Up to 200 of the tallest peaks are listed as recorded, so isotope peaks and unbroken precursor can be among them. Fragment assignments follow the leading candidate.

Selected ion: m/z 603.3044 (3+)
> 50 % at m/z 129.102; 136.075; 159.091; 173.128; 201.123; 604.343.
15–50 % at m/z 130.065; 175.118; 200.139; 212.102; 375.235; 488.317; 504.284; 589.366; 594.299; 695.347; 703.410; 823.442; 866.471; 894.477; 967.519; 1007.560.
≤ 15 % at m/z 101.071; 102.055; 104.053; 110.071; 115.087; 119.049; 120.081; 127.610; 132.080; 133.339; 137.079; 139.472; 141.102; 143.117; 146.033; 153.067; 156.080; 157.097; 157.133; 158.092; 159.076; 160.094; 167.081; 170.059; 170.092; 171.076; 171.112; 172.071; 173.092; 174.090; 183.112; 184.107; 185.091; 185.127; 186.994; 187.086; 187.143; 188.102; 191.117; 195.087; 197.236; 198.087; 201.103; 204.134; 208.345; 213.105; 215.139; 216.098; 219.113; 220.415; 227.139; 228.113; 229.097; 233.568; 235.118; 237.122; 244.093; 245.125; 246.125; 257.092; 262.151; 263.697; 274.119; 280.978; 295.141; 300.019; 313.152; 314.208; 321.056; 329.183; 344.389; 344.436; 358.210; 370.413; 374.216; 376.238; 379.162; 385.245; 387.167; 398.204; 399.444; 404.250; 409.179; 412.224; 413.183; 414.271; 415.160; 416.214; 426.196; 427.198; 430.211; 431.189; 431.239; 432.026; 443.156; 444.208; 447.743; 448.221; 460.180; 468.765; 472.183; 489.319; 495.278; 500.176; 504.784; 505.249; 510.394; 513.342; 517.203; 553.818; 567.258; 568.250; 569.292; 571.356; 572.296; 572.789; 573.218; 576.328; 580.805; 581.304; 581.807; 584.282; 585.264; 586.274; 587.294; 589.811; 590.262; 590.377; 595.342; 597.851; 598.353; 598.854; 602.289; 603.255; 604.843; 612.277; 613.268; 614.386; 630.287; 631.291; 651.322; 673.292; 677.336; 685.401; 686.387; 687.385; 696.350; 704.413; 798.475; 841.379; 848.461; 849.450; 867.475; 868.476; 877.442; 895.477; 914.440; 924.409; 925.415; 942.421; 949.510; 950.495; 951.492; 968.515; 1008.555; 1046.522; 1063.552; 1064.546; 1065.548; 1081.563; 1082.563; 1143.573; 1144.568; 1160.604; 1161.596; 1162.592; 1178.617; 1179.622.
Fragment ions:
175.118  y1
262.151  y2
375.235  y3
488.317  y4
589.366  y5
703.410  y6
866.471  y7
967.519  y8
1081.563  y9
1178.617  y10
589.811  y10²⁺
274.119  b2
460.180  b4
517.203  b5
630.287  b6
841.379  b8
158.092  y1-NH3
245.125  y2-NH3
358.210  y3-NH3
571.356  y5-H2O
685.401  y6-H2O
686.387  y6-NH3
848.461  y7-H2O
849.450  y7-NH3
949.510  y8-H2O
950.495  y8-NH3
1063.552  y9-H2O
1160.604  y10-H2O
1161.596  y10-NH3
580.805  y10-H2O²⁺
612.277  b6-H2O
246.125  a2
602.289  a6
244.093  internal ADG
295.141  internal PNT-H2O
313.152  internal PNT
314.208  internal IIS
329.183  internal NTI
379.162  internal NTY
136.075  imm(Y)
159.091  imm(W)
137.079  imm(Y) iso1
160.094  imm(W) iso1
376.238  y3 iso1
489.319  y4 iso1
581.304  y10-H2O²⁺ iso1
581.807  y10-H2O²⁺ iso2
631.291  b6 iso1
687.385  y6-NH3 iso1
704.413  y6 iso1
867.475  y7 iso1
868.476  y7 iso2
951.492  y8-NH3 iso1
968.515  y8 iso1
1082.563  y9 iso1
1162.592  y10-NH3 iso1
1179.622  y10 iso1
Hits:
1. WSADGLPNTYNTIISR	99%
Mods: none
Monoisotopic mass: 1806.8901 Da
Explained intensity: 36%
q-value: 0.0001
Protein match: DNA polymerase (2, P03680)
Location: 81-96
Measured neutral mass: 1806.891 Da
Residues the ladder does not order: W1-S2, A3-D4

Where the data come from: Experimental condition: material: cell-free expression reaction (PURE system); time: 16 h at 37 °C; extract: tryptic digest. The enzyme used for digestion was trypsin. For these measurements the instrument was Q Exactive.